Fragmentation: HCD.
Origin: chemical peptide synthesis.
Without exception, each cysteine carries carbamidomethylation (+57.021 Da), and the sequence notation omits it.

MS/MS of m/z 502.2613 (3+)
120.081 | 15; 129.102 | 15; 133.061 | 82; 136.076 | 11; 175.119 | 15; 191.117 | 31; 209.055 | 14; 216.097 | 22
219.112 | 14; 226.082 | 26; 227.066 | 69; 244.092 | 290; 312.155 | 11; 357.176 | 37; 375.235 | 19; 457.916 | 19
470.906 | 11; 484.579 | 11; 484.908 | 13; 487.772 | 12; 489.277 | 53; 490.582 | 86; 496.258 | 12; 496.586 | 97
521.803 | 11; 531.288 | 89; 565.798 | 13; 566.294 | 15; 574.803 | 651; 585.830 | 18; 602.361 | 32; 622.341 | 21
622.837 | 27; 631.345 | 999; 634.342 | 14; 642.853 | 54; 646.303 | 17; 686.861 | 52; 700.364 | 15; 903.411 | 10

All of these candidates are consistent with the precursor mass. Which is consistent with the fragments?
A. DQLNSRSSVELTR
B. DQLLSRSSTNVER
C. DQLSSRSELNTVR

Option C: DQLSSRSELNTVR. The number of matched b and y ions is 5 for A, 5 for B and 11 for C.

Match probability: 99%
Fragment annotation: 631.345 y11++, 574.803 y10++, 244.092 b2, 496.586 parent-NH3+++, 531.288 y9++, 227.066 b2-NH3, 489.277 y4, 686.861 y12-NH3++, 357.176 b3, 602.361 y5, 622.837 y11-NH3++, 226.082 b2-H2O, 216.097 a2, 622.341 y11-H2O++, 375.235 y3, 175.119 y1, 566.294 y10-NH3++, 565.798 y10-H2O++, 496.258 parent-H2O+++, 487.772 y8++, 903.411 b8